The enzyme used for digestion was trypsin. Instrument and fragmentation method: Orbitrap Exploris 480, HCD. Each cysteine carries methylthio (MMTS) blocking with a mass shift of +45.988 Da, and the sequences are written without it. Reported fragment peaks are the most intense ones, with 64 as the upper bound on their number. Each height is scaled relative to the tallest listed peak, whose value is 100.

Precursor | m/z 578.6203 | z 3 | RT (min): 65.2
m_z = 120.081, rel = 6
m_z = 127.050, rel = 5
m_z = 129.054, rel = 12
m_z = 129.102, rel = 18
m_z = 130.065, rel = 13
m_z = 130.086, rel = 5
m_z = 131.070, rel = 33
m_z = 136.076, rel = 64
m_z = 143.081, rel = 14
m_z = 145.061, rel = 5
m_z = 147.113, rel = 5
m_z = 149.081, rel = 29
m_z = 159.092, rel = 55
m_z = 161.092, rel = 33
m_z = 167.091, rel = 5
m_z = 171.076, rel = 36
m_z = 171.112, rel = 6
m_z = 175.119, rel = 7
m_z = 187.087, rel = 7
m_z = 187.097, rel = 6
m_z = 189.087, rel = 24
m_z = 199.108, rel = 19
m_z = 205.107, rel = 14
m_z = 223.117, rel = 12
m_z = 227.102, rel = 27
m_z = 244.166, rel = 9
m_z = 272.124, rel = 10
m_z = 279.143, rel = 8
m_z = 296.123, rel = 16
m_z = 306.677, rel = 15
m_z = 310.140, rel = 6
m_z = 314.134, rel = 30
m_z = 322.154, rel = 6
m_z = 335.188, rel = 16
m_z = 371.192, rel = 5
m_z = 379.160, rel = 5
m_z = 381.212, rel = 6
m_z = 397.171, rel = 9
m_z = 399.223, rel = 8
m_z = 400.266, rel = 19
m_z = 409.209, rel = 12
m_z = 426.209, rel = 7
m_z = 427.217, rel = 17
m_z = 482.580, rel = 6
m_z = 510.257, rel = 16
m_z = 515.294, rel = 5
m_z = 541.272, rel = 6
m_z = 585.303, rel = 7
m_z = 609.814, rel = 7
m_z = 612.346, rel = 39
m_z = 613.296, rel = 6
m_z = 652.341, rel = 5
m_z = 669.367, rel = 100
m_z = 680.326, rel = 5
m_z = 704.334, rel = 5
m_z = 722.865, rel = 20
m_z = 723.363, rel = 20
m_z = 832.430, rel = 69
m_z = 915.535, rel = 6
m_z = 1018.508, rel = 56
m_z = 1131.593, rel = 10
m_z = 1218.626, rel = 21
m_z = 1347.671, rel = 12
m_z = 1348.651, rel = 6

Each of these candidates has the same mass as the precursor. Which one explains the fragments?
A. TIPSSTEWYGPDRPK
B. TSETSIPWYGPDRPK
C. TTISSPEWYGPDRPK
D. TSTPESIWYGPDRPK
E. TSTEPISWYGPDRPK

It's D: TSTPESIWYGPDRPK. b and y ions with a match: 11 for A, 11 for B, 10 for C, 16 for D and 14 for E.

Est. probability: 99%
Fragment ions:
147.113	y1+
244.166	y2+
400.266	y3+
515.294	y4+
612.346	y5+
306.677	y5++
669.367	y6+
335.188	y6++
832.430	y7+
1018.508	y8+
1131.593	y9+
1218.626	y10+
609.814	y10++
1347.671	y11+
722.865	y12++
189.087	b2+
129.102	y1-H2O+
130.086	y1-NH3+
652.341	y6-NH3+
171.076	b2-H2O+
272.124	b3-H2O+
161.092	a2+
171.112	internal-TP-CO
199.108	internal-TP
227.102	internal-PE
296.123	internal-PES-H2O
314.134	internal-PES
426.209	internal-GPDR
427.217	internal-PESI
613.296	internal-PESIW
136.076	Y immonium
159.092	W immonium
723.363	y12++ iso1